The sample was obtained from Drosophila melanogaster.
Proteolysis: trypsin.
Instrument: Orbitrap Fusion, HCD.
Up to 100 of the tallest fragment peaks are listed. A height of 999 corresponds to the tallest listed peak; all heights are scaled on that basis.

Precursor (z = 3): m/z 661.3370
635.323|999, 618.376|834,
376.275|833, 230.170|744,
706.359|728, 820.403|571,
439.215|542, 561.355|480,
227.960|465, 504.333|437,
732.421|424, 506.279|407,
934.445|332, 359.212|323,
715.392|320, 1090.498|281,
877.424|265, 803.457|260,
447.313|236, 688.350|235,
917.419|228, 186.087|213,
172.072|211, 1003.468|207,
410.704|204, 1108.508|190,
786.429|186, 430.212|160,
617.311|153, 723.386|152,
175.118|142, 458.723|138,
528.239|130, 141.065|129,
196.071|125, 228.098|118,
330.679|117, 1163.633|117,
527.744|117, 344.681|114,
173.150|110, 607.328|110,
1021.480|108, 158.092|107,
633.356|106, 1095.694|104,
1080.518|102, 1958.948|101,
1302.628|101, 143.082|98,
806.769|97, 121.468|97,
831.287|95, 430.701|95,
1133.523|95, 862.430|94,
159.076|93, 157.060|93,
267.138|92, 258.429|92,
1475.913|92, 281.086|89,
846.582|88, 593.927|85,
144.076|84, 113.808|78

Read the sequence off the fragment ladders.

The precursor at m/z 661.3370, charge 3+, has a neutral mass of 1980.989 Da.

y-ion series, C-terminus onward, starting at 19.018 (water plus a proton):
y1 376.275: +357.257 = K(+229.16)
y2 447.313: +71.038 = A
y3 504.333: +57.020 = G
y4 561.355: +57.022 = G
y5 618.376: +57.021 = G
y6 732.421: +114.045 = N
y7 803.457: +71.036 = A
Going from the last y ion to the whole peptide (MH+): 1178.54 = a gap, left open

b ladder from the N-terminus, baseline proton = 1.007:
b1 359.212: +358.205 = E with the terminal +229.16
b2 506.279: +147.067 = F
b3 635.323: +129.044 = E
b4 706.359: +71.036 = A
b5 820.403: +114.044 = N
b6 877.424: +57.021 = G
b7 934.445: +57.021 = G
b8 1021.480: +87.035 = S
b9 1108.508: +87.028 = S

b 1108.508 plus y 803.457 differs from the neutral mass plus two protons by 71.04 = A

The assignment is [TMT6plex]-EFEANGGSSAANGGGAK[TMT6plex], and calculation gives its mass as 1980.991 Da.

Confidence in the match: almost certain, 99%
Annotated peaks: 141.065 -> int(SA-H2O); 143.082 -> int(AA); 144.076 -> int(NG-CO); 158.092 -> int(AN-CO); 159.076 -> int(SA); 172.072 -> int(NG); 186.087 -> int(AN); 230.170 -> whole tag; 359.212 -> b1; 376.275 -> y1; 447.313 -> y2; 504.333 -> y3; 506.279 -> b2; 561.355 -> y4; 607.328 -> a3; 617.311 -> b3-H2O; 618.376 -> y5; 635.323 -> b3; 688.350 -> b4-H2O; 706.359 -> b4; 715.392 -> y6-NH3; 732.421 -> y6; 786.429 -> y7-NH3; 803.457 -> y7; 820.403 -> b5; 877.424 -> b6; 917.419 -> b7-NH3; 934.445 -> b7; 1003.468 -> b8-H2O; 1021.480 -> b8; 1080.518 -> a9; 1090.498 -> b9-H2O; 1108.508 -> b9